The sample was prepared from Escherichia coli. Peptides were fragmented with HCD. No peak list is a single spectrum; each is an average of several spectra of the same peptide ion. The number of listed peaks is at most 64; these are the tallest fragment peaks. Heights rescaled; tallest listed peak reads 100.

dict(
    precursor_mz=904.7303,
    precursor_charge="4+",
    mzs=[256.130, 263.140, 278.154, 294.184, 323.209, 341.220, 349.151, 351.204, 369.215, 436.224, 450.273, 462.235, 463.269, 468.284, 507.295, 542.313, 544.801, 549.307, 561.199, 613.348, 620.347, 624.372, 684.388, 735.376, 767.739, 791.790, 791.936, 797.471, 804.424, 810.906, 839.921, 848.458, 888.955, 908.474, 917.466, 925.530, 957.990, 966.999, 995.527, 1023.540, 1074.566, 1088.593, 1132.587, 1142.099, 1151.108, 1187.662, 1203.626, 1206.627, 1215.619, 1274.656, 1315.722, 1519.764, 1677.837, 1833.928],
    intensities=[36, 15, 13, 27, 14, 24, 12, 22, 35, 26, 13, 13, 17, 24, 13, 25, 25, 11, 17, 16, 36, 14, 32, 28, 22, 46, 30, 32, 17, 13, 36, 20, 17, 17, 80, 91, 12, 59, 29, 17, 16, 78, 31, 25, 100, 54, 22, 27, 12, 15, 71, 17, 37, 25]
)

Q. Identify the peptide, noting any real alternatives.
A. KAVGWAALQYVQPGTIVGVGTGSTAAHFIDALGTMK - 0.99

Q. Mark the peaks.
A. 256.13: int. PGT, 263.14: int. YV, 278.15: y2, 369.22: int. PGTI, 436.22: y4, 463.27: b9^2, 468.28: int. PGTIV, 542.31: b5, 544.80: b10^2, 549.31: y5, 613.35: b6, 620.35: y6, 684.39: b7, 735.38: y7, 767.74: y24^3, 797.47: b8, 810.91: y16^2, 848.46: y8, 888.96: y18^2, 917.47: y19^2, 925.53: b9, 957.99: y20-H2O^2, 967.00: y20^2, 995.53: y9, 1023.54: y21^2, 1088.59: b10, 1132.59: y10, 1142.10: y24-H2O^2, 1151.11: y24^2, 1187.66: b11, 1203.63: y11, 1206.63: y25-NH3^2, 1274.66: y12, 1315.72: b12, 1519.76: y15, 1677.84: y17, 1833.93: y19

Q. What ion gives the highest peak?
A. The ion y24^2 accounts for m/z 1151.108: the last 24 residues (PGTIVGVGTGSTAAHFIDALGTMK), charge 2+.

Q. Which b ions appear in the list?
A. b5, b6, b7, b8, b9, b10, b11 and b12.